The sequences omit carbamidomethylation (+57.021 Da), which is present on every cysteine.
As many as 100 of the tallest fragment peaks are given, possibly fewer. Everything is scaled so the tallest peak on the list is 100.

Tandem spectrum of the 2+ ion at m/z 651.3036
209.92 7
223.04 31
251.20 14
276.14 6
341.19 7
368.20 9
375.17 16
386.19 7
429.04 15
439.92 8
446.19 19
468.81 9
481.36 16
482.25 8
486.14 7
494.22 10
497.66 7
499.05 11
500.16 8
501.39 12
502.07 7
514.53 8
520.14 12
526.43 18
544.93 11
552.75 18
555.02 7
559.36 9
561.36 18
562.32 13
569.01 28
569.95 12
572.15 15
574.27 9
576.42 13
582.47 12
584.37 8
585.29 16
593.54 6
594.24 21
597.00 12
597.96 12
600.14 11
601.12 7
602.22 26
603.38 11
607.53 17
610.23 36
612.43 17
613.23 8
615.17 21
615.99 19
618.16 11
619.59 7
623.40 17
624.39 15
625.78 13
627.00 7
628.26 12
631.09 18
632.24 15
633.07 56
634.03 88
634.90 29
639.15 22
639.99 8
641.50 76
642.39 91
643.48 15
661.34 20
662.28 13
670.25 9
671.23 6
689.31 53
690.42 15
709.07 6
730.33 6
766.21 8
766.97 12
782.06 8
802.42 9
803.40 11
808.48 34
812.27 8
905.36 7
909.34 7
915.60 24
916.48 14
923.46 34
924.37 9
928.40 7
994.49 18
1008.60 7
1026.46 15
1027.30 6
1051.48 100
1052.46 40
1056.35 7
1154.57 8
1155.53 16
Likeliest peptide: SYGADFSQAVEK
ID confidence: 99%
Molecular formula: C57H84N14O21
Calculated monoisotopic mass: 1300.5935 Da
Bonds covered: 10 of 11
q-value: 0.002
Precursor neutral mass: 1300.593 Da
Cleavage: one end was not made by the enzyme
Peak annotations:
  223.04 a2
  251.20 b2
  276.14 y2
  375.17 y3
  446.19 y4
  494.22 b5
  497.66 y9 2+
  526.43 y10 2+
  574.27 y5
  642.39 parent-H2O 2+
  661.34 y6
  808.48 y7
  905.36 y8-H2O
  909.34 b9-H2O
  923.46 y8
  924.37 y8 M+1
  994.49 y9
  1026.46 b10
  1027.30 b10 M+1
  1051.48 y10
  1052.46 y10 M+1
  1155.53 b11

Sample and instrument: Digest: trypsin. Fragmentation by CID. The fragment scans are low resolution (about ±0.5 m/z).